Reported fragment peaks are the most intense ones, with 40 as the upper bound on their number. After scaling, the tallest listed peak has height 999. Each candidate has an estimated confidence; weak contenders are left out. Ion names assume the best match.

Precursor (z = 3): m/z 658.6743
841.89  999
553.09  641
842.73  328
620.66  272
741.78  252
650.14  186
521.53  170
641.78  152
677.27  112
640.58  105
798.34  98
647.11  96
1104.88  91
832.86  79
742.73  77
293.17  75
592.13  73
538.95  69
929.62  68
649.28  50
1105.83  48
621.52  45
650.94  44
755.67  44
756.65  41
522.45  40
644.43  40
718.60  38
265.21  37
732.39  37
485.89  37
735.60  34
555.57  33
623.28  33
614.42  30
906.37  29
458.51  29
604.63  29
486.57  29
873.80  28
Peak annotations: 265.21 is a2, 293.17 is b2, 485.89 is y9(2+), 592.13 is y11(2+), 620.66 is y12(2+), 677.27 is y13(2+), 732.39 is y14-H2O(2+), 741.78 is y14(2+), 798.34 is y15(2+), 841.89 is y16(2+)
Top candidate: YESIELGPDSKPDSPVIK, probability 99%
Mods: none
Error: +0.9 ppm
Bond coverage: 7 of 17

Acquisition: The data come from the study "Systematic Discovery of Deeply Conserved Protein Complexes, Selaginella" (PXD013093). Species: Selaginella moellendorffii. Peptides were generated by digestion with trypsin. Analysis was carried out on Orbitrap Fusion Lumos. Fragments were measured at unit resolution, so match them within 0.5 m/z.